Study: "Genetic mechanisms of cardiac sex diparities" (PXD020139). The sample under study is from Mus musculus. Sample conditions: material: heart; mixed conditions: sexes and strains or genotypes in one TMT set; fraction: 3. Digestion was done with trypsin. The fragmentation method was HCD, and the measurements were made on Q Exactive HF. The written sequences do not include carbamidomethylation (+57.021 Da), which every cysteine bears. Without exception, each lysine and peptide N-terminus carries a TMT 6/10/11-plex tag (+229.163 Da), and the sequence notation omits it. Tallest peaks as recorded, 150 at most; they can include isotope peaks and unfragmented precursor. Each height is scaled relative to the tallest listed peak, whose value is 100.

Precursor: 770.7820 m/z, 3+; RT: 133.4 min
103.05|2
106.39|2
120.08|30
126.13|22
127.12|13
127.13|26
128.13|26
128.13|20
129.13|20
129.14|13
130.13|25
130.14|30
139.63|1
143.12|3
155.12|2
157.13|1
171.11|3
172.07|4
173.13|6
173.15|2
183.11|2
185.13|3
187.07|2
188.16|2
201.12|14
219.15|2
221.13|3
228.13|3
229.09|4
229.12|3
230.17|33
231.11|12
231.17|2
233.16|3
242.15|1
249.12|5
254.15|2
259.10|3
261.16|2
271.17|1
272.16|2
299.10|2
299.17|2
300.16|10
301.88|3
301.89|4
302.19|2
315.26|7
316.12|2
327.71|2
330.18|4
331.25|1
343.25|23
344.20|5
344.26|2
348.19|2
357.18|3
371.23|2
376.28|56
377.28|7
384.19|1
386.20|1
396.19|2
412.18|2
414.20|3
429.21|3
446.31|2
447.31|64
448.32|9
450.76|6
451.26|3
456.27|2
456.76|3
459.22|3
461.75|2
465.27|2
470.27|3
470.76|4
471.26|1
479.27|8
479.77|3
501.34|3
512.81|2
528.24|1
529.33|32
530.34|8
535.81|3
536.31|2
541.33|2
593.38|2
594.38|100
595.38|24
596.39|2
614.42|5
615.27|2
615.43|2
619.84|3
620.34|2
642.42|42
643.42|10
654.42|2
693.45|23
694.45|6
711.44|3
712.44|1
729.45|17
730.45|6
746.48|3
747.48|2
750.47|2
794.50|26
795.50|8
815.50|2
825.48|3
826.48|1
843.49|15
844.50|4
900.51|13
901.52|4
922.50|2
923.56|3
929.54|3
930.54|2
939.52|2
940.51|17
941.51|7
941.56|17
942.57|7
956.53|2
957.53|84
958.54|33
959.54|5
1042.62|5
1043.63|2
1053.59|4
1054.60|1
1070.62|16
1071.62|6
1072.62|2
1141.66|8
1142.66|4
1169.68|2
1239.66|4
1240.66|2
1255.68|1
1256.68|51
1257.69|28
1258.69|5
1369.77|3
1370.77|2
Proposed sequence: IWISNGGLADIFTVFAK - confident, 99%
Theoretical neutral mass: 2309.3189 Da | Bonds covered: 16 of 16 | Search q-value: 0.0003 | Organism: Mus musculus | Stretches of unproven order: none
What each peak is:
120.08 immonium F
126.13 reporter
127.12 reporter
127.13 reporter
128.13 reporter
128.13 reporter
129.13 reporter
129.14 reporter
130.13 reporter
130.14 reporter
143.12 internal GL-28
157.13 internal LA-28
171.11 internal GL
172.07 internal NG
173.13 internal IS-28
183.11 internal IS-18
185.13 internal LA
187.07 internal AD
201.12 internal IS
221.13 internal FT-28
228.13 internal GGL
229.09 internal NGG
229.12 internal DI
230.17 cleaved tag
231.11 internal FT-18
231.17 cleaved tag isotope
233.16 internal IF-28
242.15 internal GLA
249.12 internal FT
259.10 internal SNG
261.16 internal IF
299.17 internal GGLA
300.16 internal LAD
315.26 a1
316.12 internal SNGG
330.18 internal FTV-18
343.25 b1
344.26 b1 isotope
348.19 internal FTV
357.18 internal GLAD
376.28 y1
377.28 y1 isotope
447.31 y2
448.32 y2 isotope
501.34 a2
529.33 b2
530.34 b2 isotope
594.38 y3
595.38 y3 isotope
596.39 y3 2nd isotope
614.42 a3
615.43 a3 isotope
642.42 b3
643.42 b3 isotope
693.45 y4
694.45 y4 isotope
711.44 b4-18
712.44 b4-18 isotope
729.45 b4
730.45 b4 isotope
794.50 y5
795.50 y5 isotope
815.50 a5
825.48 b5-18
826.48 b5-18 isotope
843.49 b5
844.50 b5 isotope
900.51 b6
901.52 b6 isotope
923.56 y6-18
929.54 a7
930.54 a7 isotope
939.52 b7-18
940.51 b7-17
941.51 b7-17 isotope
941.56 y6
942.57 y6 isotope
957.53 b7
958.54 b7 isotope
959.54 b7 2nd isotope
1042.62 a8
1043.63 a8 isotope
1053.59 b8-17
1054.60 b8-17 isotope
1070.62 b8
1071.62 b8 isotope
1072.62 b8 2nd isotope
1141.66 b9
1142.66 b9 isotope
1169.68 y8
1239.66 b10-17
1240.66 b10-17 isotope
1256.68 b10
1257.69 b10 isotope
1258.69 b10 2nd isotope
1369.77 b11
1370.77 b11 isotope